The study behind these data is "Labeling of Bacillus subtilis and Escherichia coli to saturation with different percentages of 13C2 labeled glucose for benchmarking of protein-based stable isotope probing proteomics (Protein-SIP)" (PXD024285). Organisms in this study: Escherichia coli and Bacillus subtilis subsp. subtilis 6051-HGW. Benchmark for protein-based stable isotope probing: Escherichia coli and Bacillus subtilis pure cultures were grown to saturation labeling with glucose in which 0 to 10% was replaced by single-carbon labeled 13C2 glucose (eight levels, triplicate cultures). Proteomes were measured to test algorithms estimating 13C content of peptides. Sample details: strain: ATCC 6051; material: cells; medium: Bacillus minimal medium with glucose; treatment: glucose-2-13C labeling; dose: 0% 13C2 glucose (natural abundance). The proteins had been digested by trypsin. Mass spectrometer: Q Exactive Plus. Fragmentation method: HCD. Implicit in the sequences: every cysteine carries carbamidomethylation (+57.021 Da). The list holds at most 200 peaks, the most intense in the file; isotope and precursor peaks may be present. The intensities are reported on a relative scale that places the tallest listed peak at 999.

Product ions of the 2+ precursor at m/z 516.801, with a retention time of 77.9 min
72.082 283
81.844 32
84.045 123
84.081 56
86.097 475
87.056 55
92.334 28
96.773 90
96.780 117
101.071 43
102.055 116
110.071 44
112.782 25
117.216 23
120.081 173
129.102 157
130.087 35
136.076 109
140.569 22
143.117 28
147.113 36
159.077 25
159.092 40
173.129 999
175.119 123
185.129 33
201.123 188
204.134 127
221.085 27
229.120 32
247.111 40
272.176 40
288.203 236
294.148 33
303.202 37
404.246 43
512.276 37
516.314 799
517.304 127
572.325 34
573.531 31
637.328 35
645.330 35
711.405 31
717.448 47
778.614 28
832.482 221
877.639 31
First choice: SIDSLLTVGK (0.99)
Modified residues: none | Formula: C45H81N11O16 | Theoretical neutral mass: 1031.5863 Da | Protein match: Flagellum-specific ATP synthase (fliI, P23445) | Position in protein: 148-157 | Species: Bacillus subtilis | Order taken from the database: S1-I2, S4-L6
Interpreted peaks: 72.082 (V immonium); 84.081 (K-NH3 immonium); 86.097 (L/I immonium); 129.102 (y1-H2O); 130.087 (y1-NH3); 147.113 (y1); 173.129 (a2); 201.123 (b2); 204.134 (y2); 229.120 (int(ID)); 303.202 (y3); 404.246 (y4); 717.448 (y7); 832.482 (y8)